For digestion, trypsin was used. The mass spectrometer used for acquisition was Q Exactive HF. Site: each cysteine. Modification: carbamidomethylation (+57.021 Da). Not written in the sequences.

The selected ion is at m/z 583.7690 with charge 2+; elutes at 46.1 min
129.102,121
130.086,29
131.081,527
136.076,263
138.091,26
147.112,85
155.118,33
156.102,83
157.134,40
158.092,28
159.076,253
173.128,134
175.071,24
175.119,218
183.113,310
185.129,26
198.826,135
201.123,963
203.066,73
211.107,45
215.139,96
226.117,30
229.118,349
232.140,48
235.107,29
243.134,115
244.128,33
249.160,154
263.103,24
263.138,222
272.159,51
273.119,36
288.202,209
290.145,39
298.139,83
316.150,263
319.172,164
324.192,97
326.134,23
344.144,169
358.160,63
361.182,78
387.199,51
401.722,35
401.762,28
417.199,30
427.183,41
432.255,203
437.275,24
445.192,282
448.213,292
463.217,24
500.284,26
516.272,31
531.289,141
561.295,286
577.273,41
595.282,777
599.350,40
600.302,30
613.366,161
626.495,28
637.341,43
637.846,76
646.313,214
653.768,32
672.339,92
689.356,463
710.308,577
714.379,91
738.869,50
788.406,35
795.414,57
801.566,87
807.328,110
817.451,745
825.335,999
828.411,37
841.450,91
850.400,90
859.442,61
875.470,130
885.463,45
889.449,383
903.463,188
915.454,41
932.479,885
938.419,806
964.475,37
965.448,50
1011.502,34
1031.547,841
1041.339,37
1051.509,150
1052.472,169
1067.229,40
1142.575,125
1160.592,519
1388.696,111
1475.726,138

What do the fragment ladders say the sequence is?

The precursor m/z of 583.7690 at charge 2+ translates to a neutral mass of 1165.523 Da.

y series | from C-terminus | start H2O + H+ (19.018):
y2 290.145: +271.127 = possibly D + R
y3 361.182: +71.037 = A
y4 448.213: +87.031 = S
y5 595.282: +147.069 = F
y6 710.308: +115.026 = D
y7 825.335: +115.027 = D
y8 938.419: +113.084 = L/I
Taking the last y ion from MH+ leaves 228.11 = possibly D + L/I, or E + V, or M + P

So far the sequence reads {228.11}LDDFSA{271.127}, with masses in place of the unread parts. Mass does not tell L from I, so L stands for either.

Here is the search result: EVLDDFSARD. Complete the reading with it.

228.11 Da is EV, whose residues add up to 228.111.
271.127 Da is RD, whose residues add up to 271.128.
Whole peptide: calculated 1165.525 Da, measured 1165.523.

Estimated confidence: 0.99
Labelled peaks:
* 825.34 = y7
* 201.12 = a2
* 938.42 = y8
* 595.28 = y5
* 710.31 = y6
* 229.12 = b2
* 448.21 = y4
* 344.14 = int. LDD
* 807.33 = y7-H2O
* 324.19 = b3-H2O
* 361.18 = y3
* 211.11 = b2-H2O
* 577.27 = y5-H2O
* 290.15 = y2
* 273.12 = y2-NH3
Looks chimeric with: SAISDIEVDKQELSGR (3+), giving b2 159.08, y1 175.12, y2 232.14, b3 272.16, y3 319.17, y4 432.26, y5 561.30, y6 689.36, y7 817.45, y8 932.48, y9 1031.55, y10 1160.59, y12 1388.70, y13 1475.73